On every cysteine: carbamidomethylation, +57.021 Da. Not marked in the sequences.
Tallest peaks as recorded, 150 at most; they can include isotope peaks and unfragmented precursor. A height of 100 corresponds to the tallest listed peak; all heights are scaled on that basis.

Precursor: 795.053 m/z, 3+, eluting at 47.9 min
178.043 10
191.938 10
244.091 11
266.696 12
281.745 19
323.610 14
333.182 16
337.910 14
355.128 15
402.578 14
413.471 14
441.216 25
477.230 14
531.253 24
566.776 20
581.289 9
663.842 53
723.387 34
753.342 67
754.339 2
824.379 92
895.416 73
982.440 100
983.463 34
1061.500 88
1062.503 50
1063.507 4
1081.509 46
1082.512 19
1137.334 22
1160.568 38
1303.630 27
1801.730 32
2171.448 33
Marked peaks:
y3: 333.182
y6: 753.342
y7: 824.379
y8: 895.416
y9: 982.440
y10: 1081.509
b10: 1061.500
b10(2+): 531.253
b11: 1160.568
y6 13C: 754.339
b10 13C: 1062.503
b10 13C2: 1063.507
y10 13C: 1082.512
Plausible peptides:
1. KPTATTETCAVAAVSAAYEQDAK, probability 0.90
PTMs: only the fixed ones
Elemental formula: C100H163N27O38S
Calculated monoisotopic mass: 2382.1373 Da
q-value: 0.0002
From protein: Pyruvate kinase (CDC19, P46614)
Position in protein: 378-400
Protein's organism: Candida albicans

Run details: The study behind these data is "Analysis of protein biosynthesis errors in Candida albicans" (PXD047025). The sample comes from Candida albicans. Conditions of this sample: strain: T0; genotype: wild type; material: cells; medium: YPD; time: exponential phase (OD 1.0-1.5). Enzymatic digestion was performed using trypsin. Acquisition instrument: Q Exactive.